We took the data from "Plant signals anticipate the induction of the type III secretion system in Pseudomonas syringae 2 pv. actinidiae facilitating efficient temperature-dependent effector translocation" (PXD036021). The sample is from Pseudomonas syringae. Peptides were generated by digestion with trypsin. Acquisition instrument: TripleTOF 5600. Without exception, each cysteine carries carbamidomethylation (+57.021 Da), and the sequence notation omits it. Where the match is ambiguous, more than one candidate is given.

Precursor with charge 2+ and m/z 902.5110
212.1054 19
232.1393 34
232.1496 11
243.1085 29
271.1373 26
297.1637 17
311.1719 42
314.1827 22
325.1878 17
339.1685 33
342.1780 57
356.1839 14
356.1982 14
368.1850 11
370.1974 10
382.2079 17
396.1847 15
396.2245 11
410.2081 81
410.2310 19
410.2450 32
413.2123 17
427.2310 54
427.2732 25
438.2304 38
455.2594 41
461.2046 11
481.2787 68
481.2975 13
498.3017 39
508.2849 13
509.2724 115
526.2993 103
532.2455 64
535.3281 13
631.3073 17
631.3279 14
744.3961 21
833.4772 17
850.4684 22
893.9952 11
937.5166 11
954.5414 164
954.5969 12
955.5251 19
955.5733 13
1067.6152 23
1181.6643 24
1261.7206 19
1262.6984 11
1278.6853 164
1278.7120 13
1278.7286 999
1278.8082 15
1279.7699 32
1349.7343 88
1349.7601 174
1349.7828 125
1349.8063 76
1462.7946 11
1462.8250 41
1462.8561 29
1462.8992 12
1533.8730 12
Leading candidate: VGNALAPNLPILVANDGR, probability 99%
Modifications: none | Monoisotopic mass: 1803.0003 Da | Precursor error: +4.0 ppm | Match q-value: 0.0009 | Species: Pseudomonas syringae | Order not fixed by the main ion series: V1-N3, P10-I11, N15-D16, G17-R18
Interpreted peaks:
212.1054 19 unknown
232.1393 34 y2+
232.1496 11 unknown
243.1085 29 int GNA
271.1373 26 b3+
297.1637 17 unknown
311.1719 42 unknown
314.1827 22 a4+
325.1878 17 int PNL
339.1685 33 unknown
342.1780 57 b4+
356.1839 14 unknown
356.1982 14 unknown
368.1850 11 unknown
370.1974 10 unknown
382.2079 17 unknown
396.1847 15 unknown
396.2245 11 int LAPN
410.2081 81 unknown
410.2310 19 unknown
410.2450 32 unknown
413.2123 17 unknown
427.2310 54 unknown
427.2732 25 unknown
438.2304 38 b5-NH3+
455.2594 41 b5+
461.2046 11 y4+
481.2787 68 unknown
481.2975 13 unknown
498.3017 39 a6+
508.2849 13 b6-H2O+
509.2724 115 b6-NH3+
526.2993 103 b6+
532.2455 64 y5+
535.3281 13 unknown
631.3073 17 y6+
631.3279 14 unknown
744.3961 21 y7+
833.4772 17 unknown
850.4684 22 b9+
893.9952 11 p-NH3++
937.5166 11 y9-NH3+
954.5414 164 y9+
954.5969 12 unknown
955.5251 19 unknown
955.5733 13 unknown
1067.6152 23 y10+
1181.6643 24 y11+
1261.7206 19 unknown
1262.6984 11 unknown
1278.6853 164 unknown
1278.7120 13 y12+
1278.7286 999 unknown
1278.8082 15 unknown
1279.7699 32 unknown
1349.7343 88 unknown
1349.7601 174 y13+
1349.7828 125 unknown
1349.8063 76 unknown
1462.7946 11 unknown
1462.8250 41 y14+
1462.8561 29 unknown
1462.8992 12 unknown
1533.8730 12 y15+